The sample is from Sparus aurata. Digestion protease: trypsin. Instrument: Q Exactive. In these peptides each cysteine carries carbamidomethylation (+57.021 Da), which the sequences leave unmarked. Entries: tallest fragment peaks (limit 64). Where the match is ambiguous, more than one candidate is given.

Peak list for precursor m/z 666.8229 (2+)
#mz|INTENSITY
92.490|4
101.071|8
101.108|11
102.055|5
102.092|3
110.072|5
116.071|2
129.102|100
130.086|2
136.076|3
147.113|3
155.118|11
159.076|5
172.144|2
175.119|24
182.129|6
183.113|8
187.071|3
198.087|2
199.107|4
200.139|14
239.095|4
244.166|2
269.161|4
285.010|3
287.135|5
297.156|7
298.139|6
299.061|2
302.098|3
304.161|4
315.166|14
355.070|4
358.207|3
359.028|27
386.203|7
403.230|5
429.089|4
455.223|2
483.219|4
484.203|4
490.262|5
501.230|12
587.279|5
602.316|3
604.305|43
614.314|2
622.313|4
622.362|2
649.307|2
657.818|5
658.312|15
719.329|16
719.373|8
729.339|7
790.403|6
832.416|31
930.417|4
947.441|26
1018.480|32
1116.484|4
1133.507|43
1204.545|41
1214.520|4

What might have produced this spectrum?
KADADLDNSVER (0.99)

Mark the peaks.
175.119 (y1) | 304.161 (y2) | 403.230 (y3) | 490.262 (y4) | 604.305 (y5) | 719.329 (y6) | 832.416 (y7) | 947.441 (y8) | 1018.480 (y9) | 1133.507 (y10) | 1204.545 (y11) | 200.139 (b2) | 315.166 (b3) | 386.203 (b4) | 501.230 (b5) | 614.314 (b6) | 729.339 (b7) | 930.417 (b9) | 287.135 (y2-NH3) | 587.279 (y5-NH3) | 1116.484 (y10-NH3) | 182.129 (b2-H2O) | 183.113 (b2-NH3) | 297.156 (b3-H2O) | 298.139 (b3-NH3) | 483.219 (b5-H2O) | 484.203 (b5-NH3) | 101.108 (a1) | 172.144 (a2) | 358.207 (a4) | 657.818 (parent-H2O^2) | 658.312 (parent-NH3^2) | 159.076 (AD-CO internal) | 187.071 (AD internal) | 302.098 (DAD internal) | 102.055 (E immonium)

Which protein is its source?
Soluble scavenger receptor cysteine-rich domain-containing protein SSC5D (LOC115573554, A0A671VY82), residues 1240 to 1251.